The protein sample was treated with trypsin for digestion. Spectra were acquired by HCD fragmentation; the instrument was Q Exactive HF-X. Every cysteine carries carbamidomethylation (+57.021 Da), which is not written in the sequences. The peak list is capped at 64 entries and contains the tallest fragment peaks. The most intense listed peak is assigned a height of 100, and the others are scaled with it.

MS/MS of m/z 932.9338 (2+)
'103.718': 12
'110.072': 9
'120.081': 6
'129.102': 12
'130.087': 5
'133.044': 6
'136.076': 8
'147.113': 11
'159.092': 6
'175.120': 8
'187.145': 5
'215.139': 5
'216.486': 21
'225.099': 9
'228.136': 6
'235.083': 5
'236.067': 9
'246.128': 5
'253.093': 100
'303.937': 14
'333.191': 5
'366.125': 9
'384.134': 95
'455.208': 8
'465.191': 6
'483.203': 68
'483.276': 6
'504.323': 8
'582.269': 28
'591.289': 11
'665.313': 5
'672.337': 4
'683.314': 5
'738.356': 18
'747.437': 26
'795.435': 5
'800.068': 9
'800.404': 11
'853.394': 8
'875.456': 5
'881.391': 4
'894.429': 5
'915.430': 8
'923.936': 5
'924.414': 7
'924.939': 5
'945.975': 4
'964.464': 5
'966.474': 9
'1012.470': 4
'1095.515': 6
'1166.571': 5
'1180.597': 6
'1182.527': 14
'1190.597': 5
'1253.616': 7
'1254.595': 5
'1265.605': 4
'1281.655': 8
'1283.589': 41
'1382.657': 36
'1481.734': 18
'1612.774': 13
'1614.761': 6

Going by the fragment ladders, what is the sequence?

With a charge of 2+, the precursor at m/z 932.9338 amounts to 1863.853 Da as a neutral molecule.

y ladder, starting at 19.018 for water plus a proton, read from the C-terminus:
y1 147.113: +128.095 = K
y2 333.191: +186.078 = W
y(n) 591.289: +258.098 = perhaps E + E
y(n) 738.356: +147.067 = F
y(n) 853.394: +115.038 = D
y(n) 966.474: +113.080 = L/I
y(n) 1095.515: +129.041 = E
y(n) 1283.589: +188.074 = a gap that may be G + M, or S + T (this step gives no order)
y(n) 1382.657: +99.068 = V
y(n) 1481.734: +99.077 = V
y(n) 1612.774: +131.040 = M
What remains between the final y ion and the whole peptide (MH+)? 252.09 = a gap that may be D + H (this step gives no order)

b series, read from the N-terminus, beginning at a proton (1.007):
b2 253.093: +252.086 = a gap that may be D + H (this step gives no order)
b3 384.134: +131.041 = M
b4 483.203: +99.069 = V
b5 582.269: +99.066 = V
b6 683.314: +101.045 = T
b(n) 1012.470: +329.156 = an open gap

Between the cleavages of b 683.314 and y 1095.515, by the precursor mass: 87.04 = S

Partial sequence: (252.086 Da)MVVTSELDF(258.098 Da)WK. L = Leu or Ile.

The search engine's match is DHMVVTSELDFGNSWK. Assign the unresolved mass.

252.086 = DH (calculated 252.086)
258.098 = GNS (calculated 258.096)
The peptide's calculated mass is 1863.846 Da.

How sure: 99%
Ions assigned:
  110.072 H immonium
  120.081 F immonium
  129.102 y1-H2O
  130.087 y1-NH3
  147.113 y1
  159.092 W immonium
  225.099 a2
  235.083 b2-H2O
  253.093 b2
  333.191 y2
  366.125 b3-H2O
  384.134 b3
  455.208 a4
  465.191 b4-H2O
  483.203 b4
  582.269 b5
  591.289 y5
  665.313 b6-H2O
  683.314 b6
  738.356 y6
  853.394 y7
  881.391 b8-H2O
  923.936 precursor-H2O++
  924.414 precursor-NH3++
  966.474 y8
  1012.470 b9
  1095.515 y9
  1182.527 y10
  1283.589 y11
  1382.657 y12
  1481.734 y13
  1612.774 y14